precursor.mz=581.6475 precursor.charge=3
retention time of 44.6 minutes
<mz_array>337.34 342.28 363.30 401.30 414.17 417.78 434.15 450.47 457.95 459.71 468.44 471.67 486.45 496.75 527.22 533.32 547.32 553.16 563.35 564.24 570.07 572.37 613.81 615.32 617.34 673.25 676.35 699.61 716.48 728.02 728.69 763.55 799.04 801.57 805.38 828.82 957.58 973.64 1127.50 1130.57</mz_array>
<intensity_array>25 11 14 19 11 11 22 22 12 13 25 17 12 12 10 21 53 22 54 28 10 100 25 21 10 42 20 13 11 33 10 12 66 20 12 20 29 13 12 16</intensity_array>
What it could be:
- NINNMEIIQGVVEAAK | 0.90
Modifications: none; Elemental formula: C74H127N21O25S; Calculated mass: 1741.9033 Da; Mass error: +10.0 ppm; Bond coverage: 10 of 15; Protein match: Fructose-bisphosphate aldolase (fba, A0A136WE92); Protein's organism: Anaerotignum neopropionicum; Measured neutral mass: 1741.921 Da; Peptide ends: one end was not made by the enzyme; Order not shown by the fragments: N1-N3, N4-E6, V12-E13
Assignments: y7++ (337.34), b3 (342.28), y8++ (401.30), y9++ (457.95), b8++ (471.67), b11++ (613.81), y7 (673.25), b6 (716.48), b13++ (728.02), b14++ (763.55), b15++ (799.04), y8 (801.57), b10 (1127.50)

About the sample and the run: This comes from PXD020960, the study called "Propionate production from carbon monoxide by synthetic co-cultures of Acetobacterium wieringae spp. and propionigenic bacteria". Organisms in this study: Acetobacterium wieringae and Anaerotignum neopropionicum DSM 3847. Cell pellets lysed in SDS buffer with sonication; 60 µg protein run shortly on SDS-PAGE, lane cut into four slices, reduced, alkylated, in-gel trypsin digested, C18 cleanup; nanoLC C18 reversed phase, LTQ-Orbitrap XL positive mode, data-dependent CID MS/MS, label-free quantitation. Experimental condition: strain: Acetobacterium wieringae strain JM + Anaerotignum neopropionicum DSM 3847; material: cell pellet; treatment: carbon monoxide with 20 mM acetate; medium: basal medium with 1 mM formate, 0.1 g/L yeast extract, 20 mM acetate, CO/N2/CO2 (50:30:20) headspace; time: day 15; extract: SDS lysate, in-gel trypsin digest; fraction: gel slice 3. The digestion used trypsin. Dissociation method: CID. Fragment m/z values are accurate only to about 0.5.